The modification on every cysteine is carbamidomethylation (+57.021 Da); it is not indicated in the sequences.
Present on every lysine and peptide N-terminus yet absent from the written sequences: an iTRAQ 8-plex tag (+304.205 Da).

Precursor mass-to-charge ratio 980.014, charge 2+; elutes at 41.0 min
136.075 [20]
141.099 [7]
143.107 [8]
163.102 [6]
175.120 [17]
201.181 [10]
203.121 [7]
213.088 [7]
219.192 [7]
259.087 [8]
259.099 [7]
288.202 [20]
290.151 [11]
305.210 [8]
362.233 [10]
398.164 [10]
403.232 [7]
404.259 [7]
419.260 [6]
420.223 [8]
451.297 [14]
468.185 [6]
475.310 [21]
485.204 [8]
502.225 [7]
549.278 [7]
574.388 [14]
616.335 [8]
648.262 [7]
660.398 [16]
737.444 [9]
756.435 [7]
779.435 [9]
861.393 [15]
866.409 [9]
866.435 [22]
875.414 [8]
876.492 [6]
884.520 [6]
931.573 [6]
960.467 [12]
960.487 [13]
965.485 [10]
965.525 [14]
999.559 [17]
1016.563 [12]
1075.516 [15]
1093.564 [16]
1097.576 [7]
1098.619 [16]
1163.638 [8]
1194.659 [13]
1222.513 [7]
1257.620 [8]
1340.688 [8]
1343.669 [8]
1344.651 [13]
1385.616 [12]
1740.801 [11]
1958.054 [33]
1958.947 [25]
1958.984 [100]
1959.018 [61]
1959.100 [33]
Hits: {"GLVYFDVPVYPDDR": "99%"}
Modified residues: only the fixed ones; Elemental formula: C85[13C]7H135N20[15N]O26; Theoretical neutral mass: 1958.0092 Da; Explained intensity: 32%; Backbone bonds with an ion: 10 of 13; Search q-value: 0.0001; Neutral mass: 1958.013 Da; Residues whose order the peaks leave open: P8-Y10, P11-D12
Peak identities: 136.075 immonium Y | 175.120 y1 | 290.151 y2 | 362.233 b1 | 475.310 b2 | 485.204 y4-NH3 | 502.225 y4 | 574.388 b3 | 648.262 y5-NH3 | 737.444 b4 | 861.393 y7 | 884.520 b5 | 960.487 y8 | 999.559 b6 | 1075.516 y9 | 1098.619 b7 | 1385.616 y11 | 1959.018 prec

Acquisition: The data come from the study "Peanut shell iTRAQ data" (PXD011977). Species sampled: Arachis hypogaea. Conditions of this sample: run type: fraction series; material: shell; extract: high-pH reversed-phase peptide fraction; itraq channels: mixed treatment conditions. The protease here was trypsin. Data acquired on TripleTOF 5600.